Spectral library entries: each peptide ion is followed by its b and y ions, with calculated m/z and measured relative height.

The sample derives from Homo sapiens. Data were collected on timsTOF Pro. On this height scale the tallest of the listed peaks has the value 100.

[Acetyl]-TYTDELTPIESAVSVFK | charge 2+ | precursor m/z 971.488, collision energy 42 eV
294.181 48 y2+
307.129 32 b2+
393.250 51 y3+
480.282 78 y4+
523.203 31 b4+
579.350 86 y5+
652.246 100 b5+
737.419 90 y7+
765.330 20 b6+
866.378 27 b7+
963.431 39 b8+
979.546 44 y9+
1076.599 20 y10+
1177.646 9 y11+
1290.730 9 y12+

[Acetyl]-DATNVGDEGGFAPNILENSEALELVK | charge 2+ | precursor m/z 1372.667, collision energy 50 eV
246.181 43 y2+
359.265 36 y3+
444.173 28 b4+
488.308 53 y4+
543.241 100 b5+
600.262 13 b6+
601.392 31 y5+
672.429 28 y6+
715.289 51 b7+
801.472 61 y7+
844.332 22 b8+
888.504 6 y8+
901.353 34 b9+
958.375 49 b10+
1002.547 40 y9+
1105.443 23 b11+
1131.589 34 y10+
1176.480 27 b12+
1244.673 37 y11+
1357.757 22 y12+
1387.576 37 b14+
1568.853 16 y14+
1639.890 6 y15+

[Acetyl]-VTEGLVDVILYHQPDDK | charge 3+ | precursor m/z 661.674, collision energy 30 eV
262.140 58 y2+
372.177 44 b3+
377.167 25 y3+
429.198 76 b4+
474.219 58 y4+
508.246 64 y8++
542.282 61 b5+
564.788 81 y9++
602.278 49 y5+
614.322 40 y10++
641.350 37 b6+
671.836 64 y11++
721.370 58 y12++
739.337 61 y6+
756.377 53 b7+
777.912 61 y13++
806.422 71 y14++
855.446 78 b8+
870.944 100 y15++
902.400 43 y7+
921.468 64 y16++
968.530 22 b9+
1015.484 11 y8+
1081.614 19 b10+
1128.568 11 y9+
1227.637 10 y10+

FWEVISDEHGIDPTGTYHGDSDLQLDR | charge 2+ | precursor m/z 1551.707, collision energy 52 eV
463.198 74 b3+
644.373 91 y5+
675.350 52 b5+
846.432 65 y7+
1018.480 52 y9+
1143.510 100 b9+
1428.643 33 b12+

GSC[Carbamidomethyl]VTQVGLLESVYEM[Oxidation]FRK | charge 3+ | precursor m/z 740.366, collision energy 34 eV
303.214 61 y2+
305.091 51 b3+
404.160 17 b4+
450.282 30 y3+
505.208 40 b5+
597.318 31 y4+
602.787 53 y9++
726.360 17 y5+
744.382 37 y12++
857.945 28 y14++
908.469 100 y15++
958.003 28 y16++
1038.019 15 y17++
1075.524 39 y8+
1204.567 56 y9+

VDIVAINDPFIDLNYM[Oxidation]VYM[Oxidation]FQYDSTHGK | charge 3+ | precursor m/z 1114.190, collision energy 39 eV
215.103 39 b2+
328.187 100 b3+
427.255 84 b4+
498.292 75 b5+
611.376 41 b6+
696.798 68 y11++
725.419 54 b7+
807.363 51 y7+
840.446 28 b8+
1072.459 56 y17++
1129.001 65 y18++
1251.061 64 y20++
1308.575 35 y21++
1365.596 46 y22++
1422.138 53 y23++
1457.657 14 y24++
1491.657 15 y12+

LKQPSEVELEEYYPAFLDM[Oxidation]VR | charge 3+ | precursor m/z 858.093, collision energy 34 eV
242.186 23 b2+
370.245 35 b3+
421.223 42 y3+
482.750 42 y8++
536.250 34 y4+
564.281 100 y9++
641.830 82 b11++
649.334 42 y5+
723.362 97 b12++
796.402 18 y6+
804.893 78 b13++
853.420 47 b14++
867.439 8 y7+
911.483 13 b8+
964.492 84 y8+
1153.610 22 b10+
1419.661 23 y11+
1445.716 65 b12+

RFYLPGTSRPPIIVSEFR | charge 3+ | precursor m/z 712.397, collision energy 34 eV
322.187 70 y2+
529.306 84 y9++
539.793 96 b9++
650.872 74 y11++
734.398 67 b6+
750.414 53 y6+
799.464 40 b14++
834.975 46 y15++
835.446 52 b7+
916.507 100 y16++
922.478 68 b8+
960.551 44 y8+
981.036 69 b17++
990.041 62 y17++
1057.604 12 y9+

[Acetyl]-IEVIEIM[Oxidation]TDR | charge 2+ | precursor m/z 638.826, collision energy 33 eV
285.145 100 b2+
290.146 89 y2+
384.213 96 b3+
391.194 78 y3+
497.297 34 b4+
626.340 36 b5+
651.313 63 y5+
780.356 55 y6+
893.440 57 y7+
992.508 57 y8+
1121.551 32 y9+

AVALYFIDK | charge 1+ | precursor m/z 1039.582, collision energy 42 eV
242.150 64 b3+
355.234 100 b4+
375.224 51 y3+
518.297 58 b5+
522.292 85 y4+
665.366 71 b6+
685.356 37 y5+
778.450 46 b7+
798.440 31 y6+
869.477 64 y7+
893.477 74 b8+